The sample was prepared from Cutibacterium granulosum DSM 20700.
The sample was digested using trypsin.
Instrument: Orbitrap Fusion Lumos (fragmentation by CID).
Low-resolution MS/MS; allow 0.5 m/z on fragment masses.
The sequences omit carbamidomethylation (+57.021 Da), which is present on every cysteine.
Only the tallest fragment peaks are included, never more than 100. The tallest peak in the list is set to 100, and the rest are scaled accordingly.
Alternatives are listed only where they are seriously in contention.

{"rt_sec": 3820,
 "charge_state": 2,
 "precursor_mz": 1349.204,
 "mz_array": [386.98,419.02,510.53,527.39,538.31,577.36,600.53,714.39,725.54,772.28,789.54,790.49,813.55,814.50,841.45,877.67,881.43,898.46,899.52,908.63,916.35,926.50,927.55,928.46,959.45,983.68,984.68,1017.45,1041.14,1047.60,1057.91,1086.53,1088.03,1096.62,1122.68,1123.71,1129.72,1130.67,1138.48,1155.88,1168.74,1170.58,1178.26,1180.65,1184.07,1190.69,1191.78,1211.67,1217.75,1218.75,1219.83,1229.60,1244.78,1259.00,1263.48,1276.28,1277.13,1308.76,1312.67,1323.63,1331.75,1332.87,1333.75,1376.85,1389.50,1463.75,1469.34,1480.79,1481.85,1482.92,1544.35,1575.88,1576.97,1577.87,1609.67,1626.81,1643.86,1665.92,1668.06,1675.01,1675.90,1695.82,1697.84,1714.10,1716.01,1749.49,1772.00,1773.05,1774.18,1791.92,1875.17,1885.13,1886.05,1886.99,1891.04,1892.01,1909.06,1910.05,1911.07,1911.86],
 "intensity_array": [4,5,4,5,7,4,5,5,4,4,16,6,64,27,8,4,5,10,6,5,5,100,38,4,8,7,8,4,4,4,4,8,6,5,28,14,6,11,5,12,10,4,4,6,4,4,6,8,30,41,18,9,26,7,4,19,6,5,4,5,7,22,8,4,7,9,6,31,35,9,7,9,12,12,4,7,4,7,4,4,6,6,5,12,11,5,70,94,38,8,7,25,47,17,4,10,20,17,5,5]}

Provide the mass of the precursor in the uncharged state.
2696.393 Da, where the mass equals 2 times (m/z − 1.00728).

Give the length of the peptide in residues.
It has 25 residues.

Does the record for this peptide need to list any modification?
Nope.

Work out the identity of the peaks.
813.55 (y8); 983.68 (y10); 1130.67 (y11); 1217.75 (y12); 1332.87 (y13); 1575.88 (y15); 1675.01 (y16); 1772.00 (y17); 1909.06 (y18); 577.36 (b5); 789.54 (b7); 1122.68 (b10); 1480.79 (b13); 1885.13 (b17); 1276.28 (b24++); 1891.04 (y18-H2O); 1892.01 (y18-NH3); 1463.75 (b13-NH3); 1697.84 (b15-NH3); 898.46 (a8); 926.50 (b8 or y9); 790.49 (b7 isotope); 814.50 (y8 isotope); 1123.71 (b10 isotope); 1333.75 (y13 isotope); 1481.85 (b13 isotope); 1773.05 (y17 isotope); 1910.05 (y18 isotope)

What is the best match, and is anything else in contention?
LKGYDVLHPVGWDSFGLPAENAAIK
Estimated probability: 98%
Other contenders: none